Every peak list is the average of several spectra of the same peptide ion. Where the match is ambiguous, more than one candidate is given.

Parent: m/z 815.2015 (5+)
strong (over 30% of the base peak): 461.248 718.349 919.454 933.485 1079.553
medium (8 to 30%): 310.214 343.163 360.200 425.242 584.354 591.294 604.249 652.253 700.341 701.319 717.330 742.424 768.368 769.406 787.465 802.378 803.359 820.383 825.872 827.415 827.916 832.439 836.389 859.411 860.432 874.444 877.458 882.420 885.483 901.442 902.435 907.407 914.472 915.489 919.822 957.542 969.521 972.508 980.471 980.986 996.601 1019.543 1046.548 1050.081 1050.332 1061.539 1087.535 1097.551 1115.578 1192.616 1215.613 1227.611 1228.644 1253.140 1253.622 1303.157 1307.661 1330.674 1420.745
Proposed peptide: LATEFSGNVPVLN[+0.9840]AGDGSN[+0.9840]Q[+0.9840]HPTQTLLDLFTIQETQGR (50%) / LATEFSGNVPVLN[+0.9840]AGDGSN[+0.9840]QHPTQ[+0.9840]TLLDLFTIQETQGR (40%)
Source protein: Aspartate carbamoyltransferase catalytic subunit (pyrB, P0A786)
Marked peaks, assuming the first: y6 = 718.349, b9 = 919.454, y9 = 1079.553, y4 = 461.248, b9-NH3 = 902.435, b11 = 1115.578, b9-H2O = 901.442, b8 = 820.383, y11 = 1307.661, y6-NH3 = 701.319, y17-NH3^2+ = 972.508, b11-H2O = 1097.551, b8-NH3 = 803.359, PVLN[+0.9840] internal = 425.242, b12 = 1228.644, y3 = 360.200, b8-H2O = 802.378, y8-H2O = 914.472, y6-H2O = 700.341, y9-H2O = 1061.539, PVL internal = 310.214, y12 = 1420.745

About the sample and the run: The sample under study is from Escherichia coli. Fragment ions were generated by HCD.